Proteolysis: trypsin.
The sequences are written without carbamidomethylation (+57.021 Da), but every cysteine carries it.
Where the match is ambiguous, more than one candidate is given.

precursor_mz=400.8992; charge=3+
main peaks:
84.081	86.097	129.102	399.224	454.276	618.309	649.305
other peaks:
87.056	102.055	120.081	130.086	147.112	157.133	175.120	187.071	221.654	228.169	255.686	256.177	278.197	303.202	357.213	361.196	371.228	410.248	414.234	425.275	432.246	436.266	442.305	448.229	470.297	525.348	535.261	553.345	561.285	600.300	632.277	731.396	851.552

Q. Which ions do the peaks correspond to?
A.
immonium K-17: 84.08
immonium L/I: 86.10
immonium E: 102.06
y1-18: 129.10
y1-17: 130.09
y1: 147.11
internal GE: 187.07
b2: 228.17
y3: 303.20
b3: 357.21
internal KEI: 371.23
y4-18: 414.23
y4: 432.25
a4: 442.31
b4: 470.30
y5: 561.29
y6-18: 600.30
y6: 618.31
y7: 731.40

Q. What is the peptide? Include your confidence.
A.
  VKEILGEEGVK (very high)
Probable co-eluting peptide: RVPTVNSSWR [z=3] - y1 175.12, b2 256.18, y2 361.20, y3 448.23, b4 454.28, y4 535.26, b5 553.35, y5 649.31